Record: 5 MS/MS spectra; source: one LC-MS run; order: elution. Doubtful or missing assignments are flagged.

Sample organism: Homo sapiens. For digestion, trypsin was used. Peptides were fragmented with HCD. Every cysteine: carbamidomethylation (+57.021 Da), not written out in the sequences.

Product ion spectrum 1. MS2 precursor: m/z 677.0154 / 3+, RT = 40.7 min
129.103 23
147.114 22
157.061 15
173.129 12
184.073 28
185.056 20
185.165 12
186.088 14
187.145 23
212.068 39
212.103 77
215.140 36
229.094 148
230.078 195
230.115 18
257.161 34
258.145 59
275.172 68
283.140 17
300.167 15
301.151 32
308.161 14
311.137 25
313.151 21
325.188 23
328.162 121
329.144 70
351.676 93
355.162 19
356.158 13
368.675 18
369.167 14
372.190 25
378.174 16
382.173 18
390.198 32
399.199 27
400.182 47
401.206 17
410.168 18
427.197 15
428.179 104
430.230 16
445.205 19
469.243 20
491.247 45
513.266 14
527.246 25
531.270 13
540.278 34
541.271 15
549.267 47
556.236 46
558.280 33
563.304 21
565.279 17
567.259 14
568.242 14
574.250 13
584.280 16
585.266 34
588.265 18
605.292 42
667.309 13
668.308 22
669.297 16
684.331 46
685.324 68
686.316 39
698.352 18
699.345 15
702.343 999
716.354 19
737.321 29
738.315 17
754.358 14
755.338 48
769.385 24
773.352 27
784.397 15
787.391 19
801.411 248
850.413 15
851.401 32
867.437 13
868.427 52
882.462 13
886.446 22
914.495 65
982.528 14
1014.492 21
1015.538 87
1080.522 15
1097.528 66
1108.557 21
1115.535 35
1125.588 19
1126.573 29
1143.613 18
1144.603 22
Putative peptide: NNVAGQ[Deamidated]TSIQTLVPNTDQK
Confidence: low, 50%
Alternative assignments: N[Deamidated]NVAGQTSIQTLVPNTDQK - very low, 35%; NN[Deamidated]VAGQTSIQTLVPNTDQK - very low, 10%
The fragments leave the site open.
Identified fragments under the best match:
147.114  y1
275.172  y2
390.198  y3
491.247  y4
605.292  y5
702.343  y6
351.676  y6²⁺
801.411  y7
401.206  y7²⁺
914.495  y8
1015.538  y9
1143.613  y10
229.094  b2
328.162  b3
399.199  b4
585.266  b6
686.316  b7
773.352  b8
1014.492  b10
1115.535  b11
129.103  y1-H2O
257.161  y2-H2O
258.145  y2-NH3
372.190  y3-H2O
588.265  y5-NH3
684.331  y6-H2O
685.324  y6-NH3
784.397  y7-NH3
1125.588  y10-H2O
1126.573  y10-NH3
563.304  y10-H2O²⁺
212.068  b2-NH3
311.137  b3-NH3
382.173  b4-NH3
567.259  b6-H2O
568.242  b6-NH3
668.308  b7-H2O
755.338  b8-H2O
868.427  b9-H2O
1097.528  b11-H2O
300.167  a3
187.145  internal TL-CO
212.103  internal PN
215.140  internal TL
230.115  internal QT
313.151  internal PNT
428.179  internal PNTD
430.230  internal TSIQ
556.236  internal PNTDQ

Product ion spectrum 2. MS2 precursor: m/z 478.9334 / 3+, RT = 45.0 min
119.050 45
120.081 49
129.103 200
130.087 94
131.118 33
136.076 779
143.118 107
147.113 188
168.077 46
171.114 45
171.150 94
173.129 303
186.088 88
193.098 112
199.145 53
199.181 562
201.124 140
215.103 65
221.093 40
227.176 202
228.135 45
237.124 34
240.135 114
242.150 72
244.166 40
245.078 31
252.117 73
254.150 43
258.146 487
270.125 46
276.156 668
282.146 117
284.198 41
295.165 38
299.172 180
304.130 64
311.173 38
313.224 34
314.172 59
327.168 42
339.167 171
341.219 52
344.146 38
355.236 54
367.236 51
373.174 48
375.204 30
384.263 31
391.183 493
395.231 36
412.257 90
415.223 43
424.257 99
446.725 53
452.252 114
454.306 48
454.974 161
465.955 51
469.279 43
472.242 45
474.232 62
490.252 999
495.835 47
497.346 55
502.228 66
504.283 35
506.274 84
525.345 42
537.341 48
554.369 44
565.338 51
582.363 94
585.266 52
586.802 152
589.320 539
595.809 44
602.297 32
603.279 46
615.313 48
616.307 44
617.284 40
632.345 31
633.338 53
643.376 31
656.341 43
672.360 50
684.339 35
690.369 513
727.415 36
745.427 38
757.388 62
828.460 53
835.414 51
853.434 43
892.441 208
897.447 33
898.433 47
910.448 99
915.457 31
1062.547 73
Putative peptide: LLQGLGYTVVDEK
Confidence: very high, 99%
Identified fragments:
147.113  y1
276.156  y2
391.183  y3
490.252  y4
589.320  y5
295.165  y5²⁺
690.369  y6
853.434  y7
910.448  y8
227.176  b2
355.236  b3
412.257  b4
525.345  b5
582.363  b6
745.427  b7
129.103  y1-H2O
130.087  y1-NH3
258.146  y2-H2O
373.174  y3-H2O
472.242  y4-H2O
672.360  y6-H2O
892.441  y8-H2O
446.725  y8-H2O²⁺
1062.547  y10-H2O
595.809  y11-H2O²⁺
395.231  b4-NH3
565.338  b6-NH3
727.415  b7-H2O
828.460  b8-H2O
199.181  a2
384.263  a4
497.346  a5
554.369  a6
143.118  internal GL-CO
171.114  internal GL
171.150  internal VV-CO
173.129  internal TV-CO
186.088  internal QG
193.098  internal GY-CO
199.145  internal VV
201.124  internal TV
215.103  internal VD
221.093  internal GY
228.135  internal GLG
242.150  internal LQ
245.078  internal DE
299.172  internal LQG
314.172  internal VVD
344.146  internal VDE
415.223  internal TVVD
136.076  immonium Y

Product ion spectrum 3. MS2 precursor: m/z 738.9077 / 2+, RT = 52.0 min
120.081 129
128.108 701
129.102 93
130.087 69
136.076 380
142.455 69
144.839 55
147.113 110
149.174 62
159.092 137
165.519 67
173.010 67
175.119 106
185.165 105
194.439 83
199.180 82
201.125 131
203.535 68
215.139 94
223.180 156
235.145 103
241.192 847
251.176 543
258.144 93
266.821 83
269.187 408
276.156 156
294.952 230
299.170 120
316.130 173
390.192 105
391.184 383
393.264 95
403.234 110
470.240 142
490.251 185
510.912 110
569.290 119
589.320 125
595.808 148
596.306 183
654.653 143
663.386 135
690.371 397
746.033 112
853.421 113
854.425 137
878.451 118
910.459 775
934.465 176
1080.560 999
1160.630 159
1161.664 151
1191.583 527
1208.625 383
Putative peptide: [Acetyl]-LLQGLGYTVVDEK
Confidence: very high, 99%
Identified fragments:
147.113  y1
276.156  y2
391.184  y3
490.251  y4
589.320  y5
690.371  y6
853.421  y7
910.459  y8
1080.560  y10
1208.625  y11
269.187  b2
129.102  y1-H2O
130.087  y1-NH3
258.144  y2-H2O
1191.583  y11-NH3
595.808  y11-H2O²⁺
596.306  y11-NH3²⁺
251.176  b2-H2O
128.108  a1
241.192  a2
201.125  internal TV
299.170  internal LQG
136.076  immonium Y

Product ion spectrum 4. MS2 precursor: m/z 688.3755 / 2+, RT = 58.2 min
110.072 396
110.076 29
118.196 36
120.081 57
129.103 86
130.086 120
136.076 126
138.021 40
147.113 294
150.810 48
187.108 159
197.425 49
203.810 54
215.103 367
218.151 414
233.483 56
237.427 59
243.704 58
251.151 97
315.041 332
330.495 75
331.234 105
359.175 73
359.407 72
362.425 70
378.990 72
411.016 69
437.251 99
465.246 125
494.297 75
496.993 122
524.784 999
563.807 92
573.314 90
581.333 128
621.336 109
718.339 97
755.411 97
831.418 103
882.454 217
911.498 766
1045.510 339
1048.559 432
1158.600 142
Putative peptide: DVLHGVFNYLAK
Confidence: very high, 99%
Identified fragments:
147.113  y1
218.151  y2
331.234  y3
494.297  y4
755.411  y6
911.498  y8
1048.559  y9
524.784  y9²⁺
215.103  b2
465.246  b4
621.336  b6
882.454  b8
1045.510  b9
1158.600  b10
129.103  y1-H2O
130.086  y1-NH3
187.108  a2
437.251  a4
251.151  internal LH
110.072  immonium H
120.081  immonium F
136.076  immonium Y

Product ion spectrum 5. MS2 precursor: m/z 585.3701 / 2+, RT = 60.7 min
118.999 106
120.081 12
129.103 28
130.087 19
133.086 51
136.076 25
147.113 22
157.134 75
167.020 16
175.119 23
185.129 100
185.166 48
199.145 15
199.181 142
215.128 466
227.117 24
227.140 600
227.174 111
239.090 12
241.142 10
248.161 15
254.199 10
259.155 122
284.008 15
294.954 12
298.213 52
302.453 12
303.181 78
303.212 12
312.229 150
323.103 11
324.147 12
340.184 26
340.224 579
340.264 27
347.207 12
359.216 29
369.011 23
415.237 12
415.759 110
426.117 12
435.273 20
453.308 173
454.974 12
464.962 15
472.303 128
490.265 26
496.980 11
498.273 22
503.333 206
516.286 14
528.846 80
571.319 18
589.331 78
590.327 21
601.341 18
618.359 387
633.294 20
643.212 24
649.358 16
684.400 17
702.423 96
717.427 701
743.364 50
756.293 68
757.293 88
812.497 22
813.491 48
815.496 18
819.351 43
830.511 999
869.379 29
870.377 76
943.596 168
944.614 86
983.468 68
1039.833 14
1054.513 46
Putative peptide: [Acetyl]-ALILVDSLRK
Confidence: very high, 99%
Identified fragments:
147.113  y1
303.212  y2
503.333  y4
618.359  y5
717.427  y6
359.216  y6²⁺
830.511  y7
415.759  y7²⁺
943.596  y8
472.303  y8²⁺
528.846  y9²⁺
227.140  b2
340.224  b3
453.308  b4
129.103  y1-H2O
130.087  y1-NH3
812.497  y7-H2O
813.491  y7-NH3
199.145  a2
312.229  a3
199.181  internal LI-CO
227.174  internal LI